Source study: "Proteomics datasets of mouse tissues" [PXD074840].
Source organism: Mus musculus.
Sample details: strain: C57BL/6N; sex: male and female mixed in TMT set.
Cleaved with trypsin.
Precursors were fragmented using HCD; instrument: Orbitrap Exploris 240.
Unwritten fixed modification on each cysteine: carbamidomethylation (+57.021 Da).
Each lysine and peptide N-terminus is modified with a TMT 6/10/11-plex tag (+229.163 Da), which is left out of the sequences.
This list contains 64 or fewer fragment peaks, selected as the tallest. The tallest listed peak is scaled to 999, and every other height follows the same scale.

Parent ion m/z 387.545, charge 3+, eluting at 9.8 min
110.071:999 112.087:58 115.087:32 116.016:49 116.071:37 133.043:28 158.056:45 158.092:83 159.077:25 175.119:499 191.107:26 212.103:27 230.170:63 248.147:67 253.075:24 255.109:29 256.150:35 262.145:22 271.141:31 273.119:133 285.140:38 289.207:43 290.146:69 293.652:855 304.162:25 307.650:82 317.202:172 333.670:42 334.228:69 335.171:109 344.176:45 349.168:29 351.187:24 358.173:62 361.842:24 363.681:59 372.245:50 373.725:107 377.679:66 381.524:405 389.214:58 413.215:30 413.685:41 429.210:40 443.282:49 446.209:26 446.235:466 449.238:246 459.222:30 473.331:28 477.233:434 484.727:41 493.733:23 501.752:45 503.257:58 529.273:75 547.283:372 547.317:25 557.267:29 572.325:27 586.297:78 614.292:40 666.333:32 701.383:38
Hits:
1. AAAEERER (prob. 90%)
Molecular formula: C44[13C]4H82N15[15N]O17
Backbone bonds with an ion: 5 of 7
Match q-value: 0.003
From protein: Caldesmon 1 (Cald1, E9QA15)
Residues the ladder does not order: A1-A2, E5-R6
Ion assignments:
  175.12 y1 +R
  304.16 y2 +E
  372.25 b2 +AA
  443.28 b3 +A
  572.33 b4 +E
  158.09 y1-17
  112.09 imm(R-17)
  230.17 intact tag
Probable second peptide in the scan: SCHTGVDR, charge 3, m/z 387.53; its peaks: y2 290.15, y3 389.21, y4 446.24, b2 477.23, y5 547.28, b3 614.29